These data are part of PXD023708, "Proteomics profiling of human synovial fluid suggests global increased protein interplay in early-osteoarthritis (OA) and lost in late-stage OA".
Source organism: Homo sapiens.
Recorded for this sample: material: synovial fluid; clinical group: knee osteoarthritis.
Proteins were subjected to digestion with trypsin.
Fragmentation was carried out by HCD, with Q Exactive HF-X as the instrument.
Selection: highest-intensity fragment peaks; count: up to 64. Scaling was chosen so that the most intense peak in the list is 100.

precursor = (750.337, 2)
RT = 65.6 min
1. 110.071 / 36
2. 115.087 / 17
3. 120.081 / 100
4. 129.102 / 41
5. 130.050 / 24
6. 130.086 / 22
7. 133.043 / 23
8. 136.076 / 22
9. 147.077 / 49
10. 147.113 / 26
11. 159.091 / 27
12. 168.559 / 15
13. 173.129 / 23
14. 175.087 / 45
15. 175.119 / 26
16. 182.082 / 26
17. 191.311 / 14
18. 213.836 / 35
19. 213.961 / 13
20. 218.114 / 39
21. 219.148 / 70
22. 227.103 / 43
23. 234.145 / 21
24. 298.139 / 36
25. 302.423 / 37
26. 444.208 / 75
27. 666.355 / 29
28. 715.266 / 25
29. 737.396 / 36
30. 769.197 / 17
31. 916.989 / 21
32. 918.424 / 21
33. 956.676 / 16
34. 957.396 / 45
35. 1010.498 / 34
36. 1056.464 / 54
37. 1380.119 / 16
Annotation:
110.071  immonium H
120.081  immonium F
130.050  y1-NH3+
147.077  y1+
218.114  y2+
298.139  int. PEA
444.208  y4+
715.266  b6+
957.396  b8+
1056.464  b9+
Rank 1: EGDHEFLEVPEAQ
Conf.: very likely, 85%
Modified residues: none
Formula: C65H94N16O25
Backbone bonds with an ion: 5 of 12
Protein match: Alpha-1B-glycoprotein (A1BG, P04217)
Measured neutral mass: 1498.659 Da
Specificity: one end was not made by the enzyme
Residues the ladder does not order: E1-F6, L7-E8, P10-E11